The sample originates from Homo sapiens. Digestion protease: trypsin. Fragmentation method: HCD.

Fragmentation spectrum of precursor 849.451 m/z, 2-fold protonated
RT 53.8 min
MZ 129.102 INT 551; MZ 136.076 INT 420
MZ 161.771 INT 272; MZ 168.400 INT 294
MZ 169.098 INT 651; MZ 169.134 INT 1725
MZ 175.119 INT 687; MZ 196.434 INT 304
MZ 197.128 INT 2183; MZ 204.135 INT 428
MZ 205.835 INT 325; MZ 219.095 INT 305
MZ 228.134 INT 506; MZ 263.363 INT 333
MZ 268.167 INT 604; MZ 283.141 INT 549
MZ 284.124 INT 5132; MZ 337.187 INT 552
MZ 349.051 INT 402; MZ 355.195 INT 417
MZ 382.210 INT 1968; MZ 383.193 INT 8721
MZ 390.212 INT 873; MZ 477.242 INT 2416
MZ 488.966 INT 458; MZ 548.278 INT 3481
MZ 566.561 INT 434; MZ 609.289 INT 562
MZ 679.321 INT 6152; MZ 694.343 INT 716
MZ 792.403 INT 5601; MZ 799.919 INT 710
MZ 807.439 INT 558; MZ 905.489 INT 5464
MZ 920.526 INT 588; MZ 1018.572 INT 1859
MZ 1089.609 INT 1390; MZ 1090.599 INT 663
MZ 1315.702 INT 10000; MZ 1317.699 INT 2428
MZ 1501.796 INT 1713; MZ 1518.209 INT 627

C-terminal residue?
Arginine (R).

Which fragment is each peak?
169.098 int PA, 169.134 a2, 175.119 y1, 197.128 b2, 268.167 b3, 284.124 int PAN(+0.98), 383.193 b4, 390.212 y3, 477.242 y4, 548.278 y5, 609.289 b6, 679.321 y6, 792.403 y7, 799.919 y15 2+, 905.489 y8, 1018.572 y9, 1089.609 y10, 1315.702 y12

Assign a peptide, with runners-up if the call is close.
VPAN(+0.98)PEALLLMASSQR
Confidence: 99%

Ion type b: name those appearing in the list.
b2, b3, b4 and b6.

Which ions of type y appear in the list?
y1, y3, y4, y5, y6, y7, y8, y9, y10, y12 and y15.

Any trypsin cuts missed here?
Missed sites: 0.

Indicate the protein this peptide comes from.
Rho GTPase-activating protein 22 (ARHGAP22, Q7Z5H3), residues 116 to 131.